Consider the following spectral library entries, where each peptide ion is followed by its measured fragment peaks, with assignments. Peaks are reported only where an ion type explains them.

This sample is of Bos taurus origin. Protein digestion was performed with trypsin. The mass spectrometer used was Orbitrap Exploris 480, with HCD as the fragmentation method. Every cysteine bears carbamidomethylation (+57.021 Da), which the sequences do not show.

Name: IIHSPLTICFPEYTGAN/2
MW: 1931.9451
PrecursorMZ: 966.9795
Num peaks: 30
110.071 88 immonium H
120.081 48 immonium F
133.043 18 immonium C(cam)
133.061 100 y1
136.076 69 immonium Y
187.072 15 y2-NH3
204.098 34 y2
230.113 37 internal-TGA
261.120 19 y3
362.168 54 y4
364.233 40 b3
374.171 15 internal-FPE
390.166 44 internal-PEY
451.266 42 b4
491.213 18 internal-PEYT
518.282 15 b9²⁺
525.231 24 y5
619.274 24 internal-PEYTGA
661.405 29 b6
744.444 30 b7-H2O
751.323 57 y7
762.453 26 b7
857.526 44 b8-H2O
875.536 47 b8
1035.567 66 b9
1154.645 33 a10
1182.637 88 b10
1183.640 89 b10 M+1
1408.730 44 b12
1571.798 15 b13
P(correct): 99%

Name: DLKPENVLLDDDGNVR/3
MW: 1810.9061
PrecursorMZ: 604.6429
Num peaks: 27
158.092 20 y1-NH3
175.119 19 y1
201.123 17 a2
229.118 10 b2
341.145 12 internal-PEN
349.179 6 b6²⁺
357.212 6 b3
440.214 17 internal-PENV
445.251 41 y4
469.242 4 internal-KPEN
553.299 6 internal-PENVL
560.279 35 y5
583.311 5 b5
675.306 45 y6
680.325 12 b6-NH3
697.352 51 b6
768.422 4 a7
772.319 6 y7-H2O
778.406 5 b7-H2O
779.392 12 b7-NH3
790.332 100 y7
796.420 66 b7
885.409 7 y8-H2O
892.485 4 b8-NH3
903.416 89 y8
909.504 17 b8
1016.501 15 y9
P(correct): 99%

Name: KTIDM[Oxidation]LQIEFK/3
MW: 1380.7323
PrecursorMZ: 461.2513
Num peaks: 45
120.081 51 immonium F
129.102 83 y1-H2O
130.086 35 y1-NH3
147.113 54 y1
187.144 17 internal-TI-CO
197.128 18 internal-TI-H2O
212.139 5 b2-H2O
213.124 5 b2-NH3
214.154 7 internal-LQ-CO
215.139 17 internal-TI
225.123 8 internal-IE-H2O
229.634 4 b4²⁺
230.150 6 b2
242.150 14 internal-LQ
243.134 25 internal-IE
249.123 7 internal-EF-CO
263.069 17 internal-DM[Oxidation]
276.171 7 y2-H2O
277.119 3 internal-EF
294.147 7 b5-H2O²⁺
294.181 100 y2
303.151 23 b5²⁺
323.682 5 y5-H2O²⁺
325.223 3 b3-H2O
330.166 6 internal-TID
343.233 10 b3
376.153 12 internal-IDM[Oxidation]
405.213 43 y3-H2O
423.223 26 y3
440.250 8 b4-H2O
441.232 8 b4-NH3
458.260 63 b4
536.308 49 y4
541.297 49 b5-CH4SO
587.279 8 b5-H2O
605.296 47 b5
646.355 13 y5-H2O
647.340 52 y5-NH3
654.383 6 b6-CH4SO
664.366 23 y5
690.386 7 a6
718.379 15 b6
777.448 9 y6
846.440 5 b7
975.513 3 y8-CH4SO
P(correct): 99%